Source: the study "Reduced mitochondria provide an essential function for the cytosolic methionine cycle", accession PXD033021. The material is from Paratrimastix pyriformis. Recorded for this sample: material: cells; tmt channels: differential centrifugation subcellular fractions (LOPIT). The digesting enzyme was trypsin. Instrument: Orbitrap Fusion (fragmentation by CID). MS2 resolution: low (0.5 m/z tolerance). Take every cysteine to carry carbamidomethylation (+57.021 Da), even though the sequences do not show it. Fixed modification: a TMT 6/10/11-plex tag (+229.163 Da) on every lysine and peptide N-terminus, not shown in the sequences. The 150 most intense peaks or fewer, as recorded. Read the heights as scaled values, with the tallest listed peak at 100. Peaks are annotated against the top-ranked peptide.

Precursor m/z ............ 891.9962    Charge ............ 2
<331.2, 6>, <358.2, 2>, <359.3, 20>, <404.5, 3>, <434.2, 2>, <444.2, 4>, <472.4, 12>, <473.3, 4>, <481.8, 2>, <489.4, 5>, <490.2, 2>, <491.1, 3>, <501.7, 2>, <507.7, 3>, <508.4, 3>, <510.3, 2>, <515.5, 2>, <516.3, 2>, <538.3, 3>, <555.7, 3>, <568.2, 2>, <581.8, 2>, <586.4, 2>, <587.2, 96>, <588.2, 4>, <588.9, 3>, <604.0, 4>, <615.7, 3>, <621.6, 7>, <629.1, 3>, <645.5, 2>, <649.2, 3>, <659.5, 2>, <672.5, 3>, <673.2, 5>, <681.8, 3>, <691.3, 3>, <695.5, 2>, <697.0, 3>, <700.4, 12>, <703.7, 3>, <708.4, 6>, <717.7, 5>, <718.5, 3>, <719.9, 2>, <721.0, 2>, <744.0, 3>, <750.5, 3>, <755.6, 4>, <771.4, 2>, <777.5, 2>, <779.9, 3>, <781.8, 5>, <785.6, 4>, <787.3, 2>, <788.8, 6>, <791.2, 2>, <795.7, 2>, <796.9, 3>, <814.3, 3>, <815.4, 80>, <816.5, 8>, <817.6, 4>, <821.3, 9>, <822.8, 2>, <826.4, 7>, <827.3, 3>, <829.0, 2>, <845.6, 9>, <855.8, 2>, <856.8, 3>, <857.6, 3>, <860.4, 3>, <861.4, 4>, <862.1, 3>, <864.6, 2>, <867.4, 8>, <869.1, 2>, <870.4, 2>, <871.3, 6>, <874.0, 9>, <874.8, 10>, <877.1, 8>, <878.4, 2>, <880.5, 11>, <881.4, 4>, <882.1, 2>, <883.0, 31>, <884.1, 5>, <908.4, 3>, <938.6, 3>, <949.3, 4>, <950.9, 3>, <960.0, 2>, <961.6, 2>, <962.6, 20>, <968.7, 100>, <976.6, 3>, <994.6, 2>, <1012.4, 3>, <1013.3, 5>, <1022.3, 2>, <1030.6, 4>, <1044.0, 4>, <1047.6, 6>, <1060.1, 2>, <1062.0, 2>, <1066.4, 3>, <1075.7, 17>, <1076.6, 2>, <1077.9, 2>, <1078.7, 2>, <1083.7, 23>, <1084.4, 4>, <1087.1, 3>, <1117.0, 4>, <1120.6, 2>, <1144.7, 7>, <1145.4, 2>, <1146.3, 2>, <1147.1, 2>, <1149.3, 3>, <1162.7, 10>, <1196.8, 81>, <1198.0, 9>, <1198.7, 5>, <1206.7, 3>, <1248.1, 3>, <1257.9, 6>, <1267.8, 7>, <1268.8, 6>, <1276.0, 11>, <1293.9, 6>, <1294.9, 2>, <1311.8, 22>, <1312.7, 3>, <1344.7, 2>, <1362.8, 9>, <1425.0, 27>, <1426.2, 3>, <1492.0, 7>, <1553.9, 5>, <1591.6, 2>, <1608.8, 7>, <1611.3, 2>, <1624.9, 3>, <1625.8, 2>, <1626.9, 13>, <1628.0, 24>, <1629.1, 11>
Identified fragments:
  331.2 a1
  359.3 b1
  472.4 b2
  473.3 b2 isotope
  508.4 y4
  587.2 b3
  588.2 b3 isotope
  672.5 a4
  700.4 b4
  708.4 y6
  815.4 b5
  816.5 b5 isotope
  821.3 y7
  883.0 parent-H2O^2+
  962.6 b6
  968.7 y8
  1075.7 b7
  1076.6 b7 isotope
  1083.7 y9
  1144.7 b8-H2O
  1162.7 b8
  1196.8 y10
  1198.0 y10 isotope
  1311.8 y11
  1312.7 y11 isotope
  1344.7 b10-H2O
  1362.8 b10
  1425.0 y12
  1608.8 b12
Rank 1: ELDIDFLSLSFVR
Assignment confidence: 0.99
Modifications: only the fixed ones; Chemical formula: C80[13C]4H132N17[15N]O24; Theoretical neutral mass: 1781.9766 Da; Matched intensity: 58%; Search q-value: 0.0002; Measured neutral mass: 1781.978 Da; Order taken from the database: F11-V12